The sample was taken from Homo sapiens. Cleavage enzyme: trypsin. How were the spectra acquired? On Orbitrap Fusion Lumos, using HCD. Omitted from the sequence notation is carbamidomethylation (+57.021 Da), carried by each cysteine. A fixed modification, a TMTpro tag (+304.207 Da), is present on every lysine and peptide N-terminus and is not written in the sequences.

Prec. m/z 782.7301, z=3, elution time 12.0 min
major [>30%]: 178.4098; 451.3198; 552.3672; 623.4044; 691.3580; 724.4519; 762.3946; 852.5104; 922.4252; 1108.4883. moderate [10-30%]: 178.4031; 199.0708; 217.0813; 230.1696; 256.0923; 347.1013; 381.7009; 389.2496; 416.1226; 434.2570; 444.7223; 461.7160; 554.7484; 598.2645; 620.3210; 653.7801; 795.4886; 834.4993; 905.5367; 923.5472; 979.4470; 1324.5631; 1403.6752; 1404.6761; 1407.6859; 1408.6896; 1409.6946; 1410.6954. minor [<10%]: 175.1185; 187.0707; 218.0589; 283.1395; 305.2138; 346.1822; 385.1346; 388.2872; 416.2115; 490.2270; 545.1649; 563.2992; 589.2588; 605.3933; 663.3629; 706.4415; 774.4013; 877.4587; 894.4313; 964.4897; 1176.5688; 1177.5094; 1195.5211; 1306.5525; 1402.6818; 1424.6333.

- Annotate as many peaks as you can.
  451.3198	y1 +K
552.3672	y2 +T
623.4044	y3 +A
724.4519	y4 +T
795.4886	y5 +A
852.5104	y6 +G
923.5472	y7 +A
434.2570	b1 +E
563.2992	b2 +E
620.3210	b3 +G
691.3580	b4 +A
762.3946	b5 +A
922.4252	b6 +C
979.4470	b7 +G
1108.4883	b8 +E
1195.5211	b9 +S
1324.5631	b10 +E
605.3933	y3-H2O
706.4415	y4-H2O
834.4993	y6-H2O
905.5367	y7-H2O
1177.5094	b9-H2O
1306.5525	b10-H2O
663.3629	a4
894.4313	a6
187.0707	internal EG
199.0708	internal ES-H2O
217.0813	internal ES
218.0589	internal CG
347.1013	internal CGE
305.2138	intact tag

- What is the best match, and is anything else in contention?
    EEGAACGESEVAGATATK | 99%

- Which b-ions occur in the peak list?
  b1, b2, b3, b4, b5, b6, b7, b8, b9 and b10.

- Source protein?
  Ankyrin repeat domain-containing protein 24 (ANKRD24, Q8TF21), residues 521 to 538.

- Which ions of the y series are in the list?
  y1, y2, y3, y4, y5, y6 and y7.

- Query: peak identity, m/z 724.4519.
  m/z 724.4519, ion y4, the last 4 residues (TATK), charge 1+.